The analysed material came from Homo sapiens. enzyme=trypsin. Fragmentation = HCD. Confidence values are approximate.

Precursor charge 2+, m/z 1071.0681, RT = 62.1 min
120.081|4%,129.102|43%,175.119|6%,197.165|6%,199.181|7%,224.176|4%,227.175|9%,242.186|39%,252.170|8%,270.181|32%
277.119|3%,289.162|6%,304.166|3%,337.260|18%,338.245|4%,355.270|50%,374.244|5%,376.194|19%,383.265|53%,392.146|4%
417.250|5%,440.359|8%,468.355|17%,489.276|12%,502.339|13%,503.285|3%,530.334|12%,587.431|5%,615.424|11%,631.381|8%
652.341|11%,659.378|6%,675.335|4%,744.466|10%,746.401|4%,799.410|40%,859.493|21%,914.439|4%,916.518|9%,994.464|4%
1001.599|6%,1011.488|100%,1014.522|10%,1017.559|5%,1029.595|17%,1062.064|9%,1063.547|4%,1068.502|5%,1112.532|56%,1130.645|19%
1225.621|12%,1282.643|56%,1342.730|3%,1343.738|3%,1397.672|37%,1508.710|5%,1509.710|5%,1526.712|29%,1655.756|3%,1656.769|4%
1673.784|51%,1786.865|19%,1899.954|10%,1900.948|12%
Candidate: IKLIFEDGLTPDFYLSNR
Confidence: 99%
Mods: none
Formula: C100H153N23O29
Calculated monoisotopic mass: 2140.1205 Da
Mass error: +0.6 ppm
Share of listed intensity explained: 80%
Organism: Homo sapiens
Precursor neutral mass: 2140.122 Da
Fragment matches:
y1+ +R 175.119
y2+ +N 289.162
y3+ +S 376.194
y4+ +L 489.276
y5+ +Y 652.341
y6+ +F 799.410
y7+ +D 914.439
y8+ +P 1011.488
y9+ +T 1112.532
y10+ +L 1225.621
y11+ +G 1282.643
y12+ +D 1397.672
y13+ +E 1526.712
y14+ +F 1673.784
y15+ +I 1786.865
y16+ +L 1899.954
y17++ +K 1014.522
b2+ +IK 242.186
b3+ +L 355.270
b4+ +I 468.355
b5+ +F 615.424
b6+ +E 744.466
b7+ +D 859.493
b8+ +G 916.518
b9+ +L 1029.595
b10+ +T 1130.645
b12+ +PD 1342.730
y8-NH3+ 994.464
y13-H2O+ 1508.710
y14-H2O+ 1655.756
y14-NH3+ 1656.769
b2-H2O+ 224.176
b3-H2O+ 337.260
b3-NH3+ 338.245
a4+ 440.359
a5+ 587.431
a9+ 1001.599
precursor-H2O++ 1062.064
internal LI-CO 199.181
internal LI 227.175
internal FE 277.119
internal LIF 374.244
internal FED 392.146
internal KLIF 502.339
internal LIFE 503.285
imm. F 120.081
b12+ 13C 1343.738
y13-H2O+ 13C 1509.710
y16+ 13C 1900.948